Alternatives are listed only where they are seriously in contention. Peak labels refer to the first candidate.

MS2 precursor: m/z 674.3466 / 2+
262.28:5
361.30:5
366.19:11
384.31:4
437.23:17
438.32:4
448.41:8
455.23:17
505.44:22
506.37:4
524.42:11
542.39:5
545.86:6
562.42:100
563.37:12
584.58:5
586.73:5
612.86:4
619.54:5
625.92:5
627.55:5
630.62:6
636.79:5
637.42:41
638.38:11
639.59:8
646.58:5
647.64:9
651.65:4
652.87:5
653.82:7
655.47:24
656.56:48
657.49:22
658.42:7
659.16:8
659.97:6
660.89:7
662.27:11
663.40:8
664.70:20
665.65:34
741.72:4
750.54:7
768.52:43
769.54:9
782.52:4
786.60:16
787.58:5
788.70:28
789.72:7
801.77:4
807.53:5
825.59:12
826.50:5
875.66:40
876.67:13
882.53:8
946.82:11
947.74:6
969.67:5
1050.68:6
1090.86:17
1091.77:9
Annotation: y2 (262.28), y3 (361.30), y4 (448.41), y5 (505.44), y6 (562.42), y8 (788.70), y9 (875.66), y10 (946.82), y12 (1090.86), b8 (786.60), b4-H2O (384.31), b5-H2O (455.23), b6-H2O (542.39), b7-H2O (655.47), b7-NH3 (656.56), b8-H2O (768.52), b9-H2O (825.59), b10-H2O (882.53), b11-H2O (969.67), p-H2O^2 (665.65), y5 13C (506.37), y6 13C (563.37), b7-NH3 13C (657.49), b8 13C (787.58), y8 13C (789.72), y9 13C (876.67), y10 13C (947.74), y12 13C (1091.77)
Assignment: EQGSASIIGGSVSR (confidence 99%)
Modified residues: none
Theoretical neutral mass: 1346.6790 Da
Precursor error: -0.3 ppm
Intensity explained: 64%
Backbone bonds with an ion: 9 of 13
Neutral mass: 1346.679 Da
Stretches of unproven order: E1-Q2, G3-S4, S13-R14

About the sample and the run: Sample organism: Selaginella moellendorffii. Recorded for this sample: run type: fraction series; material: green tissue; extract: native protein extract, size exclusion chromatography; fraction: SEC fraction 26. Proteins were proteolysed with trypsin. Instrument: Orbitrap Fusion Lumos. The fragment scans are low resolution (about ±0.5 m/z).